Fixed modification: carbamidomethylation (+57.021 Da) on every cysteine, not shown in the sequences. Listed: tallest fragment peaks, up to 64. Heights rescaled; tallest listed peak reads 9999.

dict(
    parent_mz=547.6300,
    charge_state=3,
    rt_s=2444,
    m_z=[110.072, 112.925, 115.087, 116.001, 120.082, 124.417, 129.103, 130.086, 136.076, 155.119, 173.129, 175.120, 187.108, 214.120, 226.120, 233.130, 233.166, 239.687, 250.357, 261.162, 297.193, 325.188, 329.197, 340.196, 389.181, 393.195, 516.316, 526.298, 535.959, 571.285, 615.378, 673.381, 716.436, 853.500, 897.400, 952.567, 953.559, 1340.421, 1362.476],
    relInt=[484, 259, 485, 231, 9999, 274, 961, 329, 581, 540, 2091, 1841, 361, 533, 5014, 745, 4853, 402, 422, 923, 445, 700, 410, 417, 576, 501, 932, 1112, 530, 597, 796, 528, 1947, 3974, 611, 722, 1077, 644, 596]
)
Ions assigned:
110.072,immonium H
120.082,immonium F
175.120,y1
233.166,a2
261.162,b2
516.316,y4
615.378,y5
716.436,y6
853.500,y7
952.567,y8
Proposed peptide: FLSDPQ(deam)VHTVLVER, probability 55% or FLSDPQVHTVLVER with an M+1 precursor, probability 45%
Protein's organism: Homo sapiens
Neutral mass: 1639.868 Da

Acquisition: The material is from Homo sapiens. Proteins were subjected to digestion with trypsin. Frag. method: HCD.